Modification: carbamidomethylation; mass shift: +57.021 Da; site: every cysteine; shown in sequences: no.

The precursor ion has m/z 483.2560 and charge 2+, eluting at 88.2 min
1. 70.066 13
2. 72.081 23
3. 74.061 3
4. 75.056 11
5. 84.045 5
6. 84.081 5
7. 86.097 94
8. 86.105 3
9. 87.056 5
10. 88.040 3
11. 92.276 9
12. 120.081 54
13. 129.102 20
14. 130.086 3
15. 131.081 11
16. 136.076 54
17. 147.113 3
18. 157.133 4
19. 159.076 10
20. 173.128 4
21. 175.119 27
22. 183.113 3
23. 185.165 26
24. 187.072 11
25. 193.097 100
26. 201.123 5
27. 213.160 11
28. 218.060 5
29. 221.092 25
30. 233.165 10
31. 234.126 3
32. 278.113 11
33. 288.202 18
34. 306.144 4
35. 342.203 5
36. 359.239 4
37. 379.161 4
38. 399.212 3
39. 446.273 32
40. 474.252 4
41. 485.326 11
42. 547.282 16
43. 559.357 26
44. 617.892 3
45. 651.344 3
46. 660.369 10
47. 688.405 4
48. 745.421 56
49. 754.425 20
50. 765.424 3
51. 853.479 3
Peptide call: GYGEISALR
Posterior probability: 99%
Mods: none
Formula: C42H68N12O14
Theoretical neutral mass: 964.4978 Da
Precursor error: -0.4 ppm
Bonds covered: 7 of 8
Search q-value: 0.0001
Precursor neutral mass: 964.497 Da
Annotated peaks: imm. E-H2O at 84.045, imm. L/I at 86.097, internal-SA-CO at 131.081, imm. Y at 136.076, internal-SA at 159.076, internal-IS-CO at 173.128, y1 at 175.119, internal-IS-H2O at 183.113, internal-GE at 187.072, a2 at 193.097, internal-IS at 201.123, b2 at 221.092, b3 at 278.113, y2 at 288.202, y3 at 359.239, y4 at 446.273, prec-H2O^2 at 474.252, y5 at 559.357, y6 at 688.405, y7 at 745.421

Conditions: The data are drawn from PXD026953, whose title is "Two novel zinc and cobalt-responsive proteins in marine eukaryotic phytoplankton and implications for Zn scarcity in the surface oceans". Conditions of this sample: organism: Thalassiosira pseudonana; strain: CCMP1335; material: whole cells; treatment: zinc added (no cobalt); time: log phase; medium: EDTA-buffered trace metal seawater medium. The protease used was trypsin. The peptides were measured on Q Exactive.